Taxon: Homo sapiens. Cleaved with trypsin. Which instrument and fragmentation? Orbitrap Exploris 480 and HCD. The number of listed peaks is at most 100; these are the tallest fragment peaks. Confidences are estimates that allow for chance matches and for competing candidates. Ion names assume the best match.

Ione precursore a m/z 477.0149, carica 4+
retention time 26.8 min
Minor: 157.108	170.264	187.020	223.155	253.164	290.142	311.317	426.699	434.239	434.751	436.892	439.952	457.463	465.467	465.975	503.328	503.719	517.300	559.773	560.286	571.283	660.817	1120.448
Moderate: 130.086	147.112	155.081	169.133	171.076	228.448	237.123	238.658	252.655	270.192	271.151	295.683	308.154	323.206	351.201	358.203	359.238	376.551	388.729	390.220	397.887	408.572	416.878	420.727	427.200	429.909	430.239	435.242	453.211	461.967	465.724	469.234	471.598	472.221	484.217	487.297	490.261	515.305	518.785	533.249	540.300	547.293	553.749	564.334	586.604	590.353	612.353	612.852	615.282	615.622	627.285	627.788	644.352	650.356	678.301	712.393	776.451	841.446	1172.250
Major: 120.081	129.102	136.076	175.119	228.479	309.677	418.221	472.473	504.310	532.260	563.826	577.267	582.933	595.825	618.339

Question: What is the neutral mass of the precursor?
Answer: The neutral mass is 1904.030 Da, from (m/z − 1.00728) × 4.

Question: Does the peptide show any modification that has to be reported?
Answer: Modified: yes (oxidation on M12).

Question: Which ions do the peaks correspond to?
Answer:
y1-H2O	157.11
y1	175.12
b4(2+)	252.66
b2-NH3	253.16
b2	270.19
b5(2+)	309.68
internal PGPV	351.20
b6(2+)	358.20
y7-CH4SO(2+)	388.73
y7(2+)	420.73
y12(3+)	429.91
b8(2+)	435.24
b4	504.31
y9(2+)	518.79
y10(2+)	547.29
y11-CH4SO(2+)	563.83
a5	590.35
y11(2+)	595.83
y12-CH4SO(2+)	612.35
y12-CH4SO(2+) iso1	612.85
b5	618.34
y12(2+)	644.35
y7-CH4SO	776.45

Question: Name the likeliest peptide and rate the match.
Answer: LRPHNPPGPVPM(+15.99)APRPR
Confidence: very likely

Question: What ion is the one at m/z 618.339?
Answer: m/z 618.339 is assigned as b5, that is, the first 5 residues (LRPHN), charge 1+.

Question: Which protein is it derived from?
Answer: Zinc finger protein 48 (ZNF48, Q96MX3), residues 515 to 531.

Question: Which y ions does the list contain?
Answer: y1, y7, y9, y10, y11 and y12.

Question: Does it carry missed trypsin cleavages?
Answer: None were missed.